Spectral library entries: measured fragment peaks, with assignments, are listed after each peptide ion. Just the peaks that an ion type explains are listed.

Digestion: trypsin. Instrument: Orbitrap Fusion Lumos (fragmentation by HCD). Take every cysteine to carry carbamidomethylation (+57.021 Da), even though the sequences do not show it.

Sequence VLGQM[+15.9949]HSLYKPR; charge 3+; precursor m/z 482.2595
    584.811 [100] y10-CH4SO(2+)
    616.809 [91] y10(2+)
    763.440 [84] y6
    185.163 [83] a2
    641.352 [55] y11-CH4SO(2+)
    900.497 [54] y7
    673.351 [42] y11(2+)
    272.170 [40] y2
    676.411 [37] y5
    563.325 [36] y4
    492.273 [30] y8-CH4SO(2+)
    450.753 [28] y7(2+)
    136.074 [28] immonium Y
    524.270 [25] y8(2+)
    400.264 [21] y3
    186.086 [19] GQ internal
    213.158 [14] b2
    579.792 [13] y9-NH3(2+)
    175.117 [12] y1
    607.801 [11] y10-H2O(2+)
    983.531 [11] y8-CH4SO
    1047.534 [10] y8
ID confidence: confident

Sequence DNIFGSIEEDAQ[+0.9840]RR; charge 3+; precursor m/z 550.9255
    654.809 [100] y11(2+)
    581.275 [64] y10(2+)
    230.076 [46] b2
    711.351 [27] y12(2+)
    212.065 [9] b2-H2O
    887.381 [8] y7-NH3
    175.118 [8] y1
    531.297 [8] y4
    213.049 [8] b2-NH3
    331.218 [7] y2
    646.305 [6] y11-H2O(2+)+i
    202.081 [6] a2
    552.766 [5] y9(2+)
    645.804 [5] y11-H2O(2+)
    758.338 [5] y6-NH3
    443.700 [4] y7-H2O(2+)
    509.252 [4] y8(2+)
    343.160 [4] b3
ID confidence: confident

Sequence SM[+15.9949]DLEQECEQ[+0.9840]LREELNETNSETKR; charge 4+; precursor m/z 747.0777
    350.099 [100] b3
    1133.508 [82] y18(2+)
    1068.984 [82] y17(2+)
    734.375 [79] y6
    201.122 [61] DL-CO internal
    835.419 [58] y7
    620.333 [57] y5
    1197.536 [56] y19(2+)
    235.073 [55] b2
    1078.501 [51] y9
    841.707 [51] y20(3+)
    964.461 [49] y8
    1189.031 [48] y19-NH3(2+)
    229.117 [47] DL internal
    924.456 [38] y15(2+)
    171.076 [37] b2-CH4SO
    989.477 [36] y16(2+)+i
    539.758 [33] y9(2+)
    1060.486 [33] y9-H2O
    980.460 [32] y16-NH3(2+)
    286.101 [29] b3-CH4SO
    418.215 [27] y7(2+)
    988.984 [26] y16(2+)
    240.096 [26] EQ-H2O internal
    803.393 [25] y13(2+)
    175.118 [25] y1
    1191.586 [25] y10
    859.929 [24] y14(2+)
    258.107 [23] EQ internal
    332.090 [20] b3-H2O
    592.227 [18] b5
    596.298 [15] y10(2+)
ID confidence: confident

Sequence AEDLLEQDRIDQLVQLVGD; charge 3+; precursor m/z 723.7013
    713.839 [100] b12(2+)
    770.380 [98] b13(2+)
    316.112 [87] b3
    191.065 [85] y2
    1539.750 [72] b13
    244.092 [58] QD internal
    429.194 [53] b4
    242.149 [52] QL internal
    1638.808 [51] b14
    1426.676 [51] b12
    173.091 [41] a2
    290.133 [37] y3
    228.132 [37] VQ internal
    1183.586 [37] b10
    542.280 [33] b5
    201.085 [32] b2
    500.243 [28] DRID internal
ID confidence: confident

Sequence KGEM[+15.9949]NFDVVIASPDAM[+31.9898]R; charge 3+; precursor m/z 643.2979
    779.330 [100] y7
    937.403 [92] b8
    1036.470 [82] b9
    621.262 [74] y5
    708.294 [72] y6
    892.413 [57] y8
    838.335 [54] b7
    409.184 [38] y3
    311.135 [24] y5(2+)
    972.473 [18] b9-CH4SO
    873.404 [15] b8-CH4SO
    524.211 [13] y4
    761.320 [11] y7-H2O
    991.480 [10] y9
    419.671 [10] b7(2+)
    604.237 [9] y5-NH3
    354.651 [8] y6(2+)
    469.205 [8] b8(2+)
    774.336 [7] b7-CH4SO
    723.308 [6] b6
    1008.476 [5] a9
    1149.555 [5] b10
    185.127 [5] IA internal
    175.118 [5] y1
    909.406 [5] a8
    576.241 [5] b5
    185.163 [5] VI-CO internal
    518.739 [5] b9(2+)
    345.645 [5] y6-H2O(2+)
    919.393 [4] b8-H2O
    920.384 [3] b8-NH3
    213.158 [3] VI internal
    691.269 [3] y6-NH3
    157.132 [3] IA-CO internal
    1019.452 [3] b9-NH3
    690.285 [2] y6-H2O
    272.159 [2] IAS internal
    411.156 [2] b7-NH3(2+)
    820.324 [2] b7-H2O
    821.312 [2] b7-NH3
    381.164 [2] y7-H2O(2+)
    392.158 [2] y3-NH3
    507.184 [2] y4-NH3
    1018.460 [2] b9-H2O
    213.085 [2] PD internal
    321.121 [2] y2-NH3
    284.122 [2] PDA internal
    185.091 [2] SP internal
    338.147 [2] y2
    706.283 [2] b6-NH3
    559.215 [2] b5-NH3
    659.312 [2] b6-CH4SO
    447.151 [2] PDAM[+31.9898] internal
ID confidence: fairly confident